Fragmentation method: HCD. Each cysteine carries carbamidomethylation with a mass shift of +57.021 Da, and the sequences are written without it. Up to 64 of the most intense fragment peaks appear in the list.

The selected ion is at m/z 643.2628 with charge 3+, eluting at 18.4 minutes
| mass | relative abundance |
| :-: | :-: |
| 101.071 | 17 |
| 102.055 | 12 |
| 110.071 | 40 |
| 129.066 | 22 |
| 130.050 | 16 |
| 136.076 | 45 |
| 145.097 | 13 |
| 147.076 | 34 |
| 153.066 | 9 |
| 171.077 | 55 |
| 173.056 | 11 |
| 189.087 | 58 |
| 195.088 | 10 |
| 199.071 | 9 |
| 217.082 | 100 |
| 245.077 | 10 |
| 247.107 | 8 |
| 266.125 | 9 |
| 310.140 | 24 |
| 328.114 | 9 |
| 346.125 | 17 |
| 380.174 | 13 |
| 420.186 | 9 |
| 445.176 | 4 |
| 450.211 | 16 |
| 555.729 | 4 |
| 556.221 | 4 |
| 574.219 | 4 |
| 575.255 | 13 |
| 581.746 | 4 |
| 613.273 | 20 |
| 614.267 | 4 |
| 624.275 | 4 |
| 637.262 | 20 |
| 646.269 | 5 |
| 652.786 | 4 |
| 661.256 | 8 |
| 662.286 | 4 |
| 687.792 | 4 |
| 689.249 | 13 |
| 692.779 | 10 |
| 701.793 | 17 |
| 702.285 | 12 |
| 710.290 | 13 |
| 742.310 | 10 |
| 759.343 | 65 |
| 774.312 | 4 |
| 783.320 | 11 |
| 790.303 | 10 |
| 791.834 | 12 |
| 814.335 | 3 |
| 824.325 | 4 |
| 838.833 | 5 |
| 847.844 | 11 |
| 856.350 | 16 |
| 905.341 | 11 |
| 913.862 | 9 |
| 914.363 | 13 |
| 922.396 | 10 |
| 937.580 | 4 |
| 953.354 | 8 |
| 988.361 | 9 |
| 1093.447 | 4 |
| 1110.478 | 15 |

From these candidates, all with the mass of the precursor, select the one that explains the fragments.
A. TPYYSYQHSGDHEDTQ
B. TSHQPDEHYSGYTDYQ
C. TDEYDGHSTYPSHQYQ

Answer: C, TDEYDGHSTYPSHQYQ.

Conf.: 99%
Ion assignments:
* 101.071 = Imm-Q
* 102.055 = Imm-E
* 110.071 = Imm-H
* 129.066 = y1-H2O
* 130.050 = y1-NH3
* 136.076 = Imm-Y
* 147.076 = y1
* 173.056 = internal-DG
* 189.087 = a2
* 195.088 = internal-GH
* 199.071 = b2-H2O
* 217.082 = b2
* 245.077 = internal-DE
* 266.125 = internal-HQ
* 310.140 = y2
* 328.114 = b3-H2O
* 346.125 = b3
* 380.174 = y6++
* 420.186 = y3-H2O
* 450.211 = internal-PSHQ
* 575.255 = y4
* 613.273 = internal-PSHQY
* 624.275 = y10++
* 637.262 = parent-H2O+++
* 652.786 = y11++
* 662.286 = y5
* 701.793 = y12-NH3++
* 710.290 = y12++
* 742.310 = y6-NH3
* 759.343 = y6
* 783.320 = y13-NH3++
* 791.834 = y13++
* 847.844 = y14-NH3++
* 856.350 = y14++
* 905.341 = b8
* 913.862 = y15++
* 914.363 = y15++ M+1
* 922.396 = y7
* 988.361 = b9-H2O
* 1093.447 = y9-NH3
* 1110.478 = y9